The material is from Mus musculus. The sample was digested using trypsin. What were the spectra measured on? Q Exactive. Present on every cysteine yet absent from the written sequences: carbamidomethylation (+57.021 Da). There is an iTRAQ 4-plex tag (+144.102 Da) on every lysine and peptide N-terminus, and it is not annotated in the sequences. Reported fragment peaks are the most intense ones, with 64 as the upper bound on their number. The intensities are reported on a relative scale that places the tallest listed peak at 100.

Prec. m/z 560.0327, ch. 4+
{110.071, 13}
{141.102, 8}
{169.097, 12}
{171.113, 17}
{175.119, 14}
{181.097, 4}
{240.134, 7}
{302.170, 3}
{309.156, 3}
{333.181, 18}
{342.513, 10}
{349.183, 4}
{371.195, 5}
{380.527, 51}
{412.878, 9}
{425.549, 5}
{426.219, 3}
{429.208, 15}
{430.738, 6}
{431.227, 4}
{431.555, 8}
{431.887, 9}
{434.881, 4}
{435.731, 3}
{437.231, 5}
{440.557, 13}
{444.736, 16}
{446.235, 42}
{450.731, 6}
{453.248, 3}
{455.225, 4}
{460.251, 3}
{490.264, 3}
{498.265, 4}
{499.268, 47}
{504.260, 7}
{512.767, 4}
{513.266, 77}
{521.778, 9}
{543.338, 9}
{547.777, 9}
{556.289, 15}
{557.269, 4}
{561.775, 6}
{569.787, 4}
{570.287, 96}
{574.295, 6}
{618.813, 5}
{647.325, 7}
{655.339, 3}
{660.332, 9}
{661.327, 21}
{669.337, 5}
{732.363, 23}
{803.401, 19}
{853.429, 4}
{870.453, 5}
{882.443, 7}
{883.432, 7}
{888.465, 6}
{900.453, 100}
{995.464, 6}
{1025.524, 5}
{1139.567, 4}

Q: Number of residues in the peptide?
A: 21 residues long.

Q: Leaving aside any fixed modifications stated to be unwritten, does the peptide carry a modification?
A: No modification to report.

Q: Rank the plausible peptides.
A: GASSRPTSHNPTPAASQPSSR - 99%

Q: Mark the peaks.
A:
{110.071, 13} imm H
{141.102, 8} internal-PA-CO
{169.097, 12} internal-PA
{171.113, 17} none
{175.119, 14} y1
{181.097, 4} none
{240.134, 7} internal-PAA
{302.170, 3} b5^2
{309.156, 3} none
{333.181, 18} none
{342.513, 10} b9^3
{349.183, 4} y3
{371.195, 5} none
{380.527, 51} b10^3
{412.878, 9} b11^3
{425.549, 5} none
{426.219, 3} none
{429.208, 15} y4-NH3
{430.738, 6} none
{431.227, 4} none
{431.555, 8} none
{431.887, 9} none
{434.881, 4} none
{435.731, 3} b8-H2O^2
{437.231, 5} none
{440.557, 13} none
{444.736, 16} b8^2
{446.235, 42} y4
{450.731, 6} y9^2
{453.248, 3} none
{455.225, 4} internal-PAASQ
{460.251, 3} none
{490.264, 3} none
{498.265, 4} none
{499.268, 47} none
{504.260, 7} b9-H2O^2
{512.767, 4} none
{513.266, 77} b9^2
{521.778, 9} none
{543.338, 9} none
{547.777, 9} none
{556.289, 15} y5-H2O
{557.269, 4} y5-NH3
{561.775, 6} b10-NH3^2
{569.787, 4} none
{570.287, 96} b10^2
{574.295, 6} y5
{618.813, 5} b11^2
{647.325, 7} none
{655.339, 3} none
{660.332, 9} b12-H2O^2
{661.327, 21} y6
{669.337, 5} b12^2
{732.363, 23} y7
{803.401, 19} y8
{853.429, 4} none
{870.453, 5} b8-H2O
{882.443, 7} y9-H2O
{883.432, 7} y9-NH3
{888.465, 6} b8
{900.453, 100} y9
{995.464, 6} none
{1025.524, 5} b9
{1139.567, 4} b10

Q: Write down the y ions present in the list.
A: y1, y3, y4, y5, y6, y7, y8 and y9.

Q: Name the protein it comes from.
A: Alpha-N-acetylgalactosaminide alpha-2,6-sialyltransferase 2 (St6galnac2, C0J8I2), residues 50 to 70.